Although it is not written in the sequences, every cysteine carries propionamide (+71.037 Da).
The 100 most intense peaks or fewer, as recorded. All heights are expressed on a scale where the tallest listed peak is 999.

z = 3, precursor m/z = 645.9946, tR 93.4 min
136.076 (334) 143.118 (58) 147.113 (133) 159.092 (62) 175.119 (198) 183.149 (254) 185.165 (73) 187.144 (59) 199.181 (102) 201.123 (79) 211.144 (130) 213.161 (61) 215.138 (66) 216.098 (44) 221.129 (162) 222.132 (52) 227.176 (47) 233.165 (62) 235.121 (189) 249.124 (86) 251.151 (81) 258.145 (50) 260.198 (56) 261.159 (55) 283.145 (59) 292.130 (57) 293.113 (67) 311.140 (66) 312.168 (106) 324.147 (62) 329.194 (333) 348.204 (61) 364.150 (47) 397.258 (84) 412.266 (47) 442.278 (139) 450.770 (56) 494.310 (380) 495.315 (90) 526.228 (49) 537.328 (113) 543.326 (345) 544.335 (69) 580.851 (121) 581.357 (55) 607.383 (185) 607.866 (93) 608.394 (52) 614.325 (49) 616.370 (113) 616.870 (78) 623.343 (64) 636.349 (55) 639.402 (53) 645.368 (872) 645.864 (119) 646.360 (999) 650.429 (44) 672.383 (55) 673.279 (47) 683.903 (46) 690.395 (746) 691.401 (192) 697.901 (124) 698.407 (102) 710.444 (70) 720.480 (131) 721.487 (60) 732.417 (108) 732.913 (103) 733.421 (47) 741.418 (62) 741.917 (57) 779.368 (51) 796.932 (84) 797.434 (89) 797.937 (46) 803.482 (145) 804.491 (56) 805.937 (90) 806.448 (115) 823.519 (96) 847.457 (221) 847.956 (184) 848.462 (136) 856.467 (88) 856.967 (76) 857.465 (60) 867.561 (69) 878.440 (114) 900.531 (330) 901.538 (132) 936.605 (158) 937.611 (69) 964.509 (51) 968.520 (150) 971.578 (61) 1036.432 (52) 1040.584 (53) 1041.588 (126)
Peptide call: FSQYFYEAPIFTIPGR - 0.99
PTMs: none | Calculated mass: 1934.9567 Da | Precursor error: +2.7 ppm | Matched intensity: 27% | Bonds covered: 9 of 15 | Protein match: ATP-dependent RNA helicase DHX8 (DHX8, Q14562) | Protein positions: 725-740
Identified fragments: 136.08 = Y immonium, 175.12 = y1, 312.17 = y3-NH3, 329.19 = y3, 364.15 = int YEA, 442.28 = y4, 450.77 = y8 2+, 526.23 = b4, 543.33 = y5, 544.34 = y5 isotope, 672.38 = y6-H2O, 690.40 = y6, 691.40 = y6 isotope, 803.48 = y7, 804.49 = y7 isotope, 900.53 = y8, 901.54 = y8 isotope, 971.58 = y9

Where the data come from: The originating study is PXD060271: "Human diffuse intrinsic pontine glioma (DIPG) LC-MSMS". Sample organism: Homo sapiens. Protease: trypsin. The spectra come from Q Exactive HF, and fragmentation was by HCD.